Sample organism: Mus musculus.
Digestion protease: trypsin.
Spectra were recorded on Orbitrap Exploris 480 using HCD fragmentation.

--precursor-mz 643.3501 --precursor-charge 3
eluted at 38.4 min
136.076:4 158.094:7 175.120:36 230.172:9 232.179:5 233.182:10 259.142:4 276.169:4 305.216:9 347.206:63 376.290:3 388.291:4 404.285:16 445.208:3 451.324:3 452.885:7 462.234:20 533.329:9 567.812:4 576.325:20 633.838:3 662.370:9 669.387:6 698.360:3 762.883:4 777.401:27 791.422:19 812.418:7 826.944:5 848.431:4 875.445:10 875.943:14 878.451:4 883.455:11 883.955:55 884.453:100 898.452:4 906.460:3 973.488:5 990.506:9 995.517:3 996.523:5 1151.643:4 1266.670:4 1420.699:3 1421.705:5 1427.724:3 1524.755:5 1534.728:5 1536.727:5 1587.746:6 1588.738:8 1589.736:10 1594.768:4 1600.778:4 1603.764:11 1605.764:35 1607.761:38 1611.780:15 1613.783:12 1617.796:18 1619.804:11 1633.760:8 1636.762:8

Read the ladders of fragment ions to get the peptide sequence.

From precursor m/z 643.3501 and charge 3+, the neutral mass comes to 1927.028 Da.

The y ladder begins at 19.018 (water plus a proton) and is read from the C-terminus:
y1 175.120: +156.102 = R
y2 276.169: +101.049 = T
y3 347.206: +71.037 = A
y4 462.234: +115.028 = D
y ion 1151.643: +689.409 = residues left unassigned
y ion 1266.670: +115.027 = D
y ion 1524.755: +258.085 = maybe E + E
MH+ minus the last y ion: 403.28 = V with the terminal +304.21

b ions, from the N-terminus, starting at a proton (1.007):
b1 404.285: +403.278 = V with the terminal +304.21
b2 533.329: +129.044 = E
b3 662.370: +129.041 = E
b4 777.401: +115.031 = D

Result: (+304.21)-VEED(689.409 Da)DATR, incomplete where a mass is shown.

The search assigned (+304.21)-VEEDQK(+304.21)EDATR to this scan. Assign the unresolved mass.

QK(+304.21)E accounts for the 689.409 gap (calc. 689.403).
Peptide mass: 1927.014 Da (calculated).

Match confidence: 0.99
Ions assigned:
y1-NH3: 158.094
y1: 175.120
y2-NH3: 259.142
y2: 276.169
tag ion: 305.216
y3: 347.206
a1: 376.290
b1: 404.285
y4-NH3: 445.208
y4: 462.234
b2: 533.329
y7-NH3^2: 567.812
y7^2: 576.325
y8^2: 633.838
b3: 662.370
b6^2: 669.387
y9^2: 698.360
y10^2: 762.883
b4: 777.401
b8^2: 791.422
b9^2: 826.944
y7: 1151.643
y8: 1266.670
y10: 1524.755